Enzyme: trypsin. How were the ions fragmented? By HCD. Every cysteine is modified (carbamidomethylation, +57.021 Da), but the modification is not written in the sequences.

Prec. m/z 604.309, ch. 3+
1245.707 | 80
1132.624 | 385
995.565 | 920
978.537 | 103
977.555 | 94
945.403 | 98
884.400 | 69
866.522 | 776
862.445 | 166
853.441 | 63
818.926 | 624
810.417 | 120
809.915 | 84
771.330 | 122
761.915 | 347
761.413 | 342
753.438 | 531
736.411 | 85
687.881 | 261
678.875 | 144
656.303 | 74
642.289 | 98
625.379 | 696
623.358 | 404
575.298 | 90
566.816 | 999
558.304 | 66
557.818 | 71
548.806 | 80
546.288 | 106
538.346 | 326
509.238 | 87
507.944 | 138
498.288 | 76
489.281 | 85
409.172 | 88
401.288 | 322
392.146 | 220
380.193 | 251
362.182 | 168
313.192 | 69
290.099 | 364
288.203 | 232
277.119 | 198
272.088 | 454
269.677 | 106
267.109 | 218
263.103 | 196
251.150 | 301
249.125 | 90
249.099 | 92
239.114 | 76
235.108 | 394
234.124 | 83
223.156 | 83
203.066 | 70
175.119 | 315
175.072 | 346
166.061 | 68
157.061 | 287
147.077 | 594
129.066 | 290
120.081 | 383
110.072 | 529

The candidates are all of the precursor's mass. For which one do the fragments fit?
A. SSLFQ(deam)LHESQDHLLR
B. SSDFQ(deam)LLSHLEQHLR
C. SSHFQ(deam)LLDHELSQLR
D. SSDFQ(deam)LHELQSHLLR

D
b and y ion matches: 8 for A, 12 for B, 5 for C and 22 for D.

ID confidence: secure, 99%
What each peak is: y1 +R = 175.119 | y2 +L = 288.203 | y3 +L = 401.288 | y4 +H = 538.346 | y4²⁺ = 269.677 | y5 +S = 625.379 | y5²⁺ = 313.192 | y6 +Q = 753.438 | y7 +L = 866.522 | y8 +E = 995.565 | y8²⁺ = 498.288 | y9 +H = 1132.624 | y9²⁺ = 566.816 | y10 +L = 1245.707 | y10²⁺ = 623.358 | y11²⁺ +Q(deam) = 687.881 | y12²⁺ +F = 761.413 | y12³⁺ = 507.944 | y13²⁺ +D = 818.926 | y13³⁺ = 546.288 | y14²⁺ +S = 862.445 | y14³⁺ = 575.298 | b2 +SS = 175.072 | b3 +D = 290.099 | b8 = 945.403 | y6-NH3 = 736.411 | y8-H2O = 977.555 | y8-NH3 = 978.537 | y8-H2O²⁺ = 489.281 | y9-NH3²⁺ = 558.304 | y11-H2O²⁺ = 678.875 | y13-H2O²⁺ = 809.915 | y13-NH3²⁺ = 810.417 | y14-H2O²⁺ = 853.441 | b2-H2O = 157.061 | b3-H2O = 272.088 | a2 = 147.077 | internal SD = 203.066 | internal LH-CO = 223.156 | internal DF-CO = 235.108 | internal HE-CO = 239.114 | internal HE-H2O = 249.099 | internal FQ(deam)-CO = 249.125 | internal LH = 251.150 | internal DF = 263.103 | internal HE = 267.109 | internal FQ(deam) = 277.119 | internal Q(deam)LH = 380.193 | internal DFQ(deam) = 392.146 | internal Q(deam)LHE = 509.238 | imm(H) = 110.072 | imm(F) = 120.081 | y12²⁺ iso1 = 761.915